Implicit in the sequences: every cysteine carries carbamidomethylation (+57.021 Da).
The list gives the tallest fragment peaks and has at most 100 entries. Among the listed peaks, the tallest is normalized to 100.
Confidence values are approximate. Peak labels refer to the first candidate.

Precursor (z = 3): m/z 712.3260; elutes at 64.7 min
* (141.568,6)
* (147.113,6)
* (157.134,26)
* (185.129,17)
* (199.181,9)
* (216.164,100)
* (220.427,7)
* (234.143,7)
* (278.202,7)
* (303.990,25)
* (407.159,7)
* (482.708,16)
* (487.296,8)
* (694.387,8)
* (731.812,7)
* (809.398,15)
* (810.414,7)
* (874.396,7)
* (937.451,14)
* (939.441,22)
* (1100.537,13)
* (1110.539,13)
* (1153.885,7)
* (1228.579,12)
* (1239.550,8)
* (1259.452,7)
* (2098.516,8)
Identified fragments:
y1+ +K	147.113
y2+ +S	234.143
y6+	694.387
y7+ +D	809.398
y8+ +Q	937.451
y9+ +Y	1100.537
y11+ +GA	1228.579
Peptide candidates: {"M(+15.99)DTITNSQGAYQDAFEISK": 0.90}
PTMs: oxidation on M1
Chemical formula: C90H139N23O35S
Intensity explained: 19%
Backbone bonds with an ion: 7 of 18
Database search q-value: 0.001
Protein: Tyrosine 3-monooxygenase/tryptophan 5-monooxygenase activation protein, theta polypeptide a (ywhaqa, Q7ZUM0)
Location: 139-157
Taxon: Danio rerio
Order not fixed by the main ion series: M1-Q8, G9-A10, A14-I17

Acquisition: Sample organism: Danio rerio. The sample: material: photoreceptor outer segments (retina); genotype: bbs1 knockout; time: adult, 5 months; extract: sucrose gradient enriched outer segments. Digestion was done with trypsin. Acquisition: HCD on Q Exactive HF.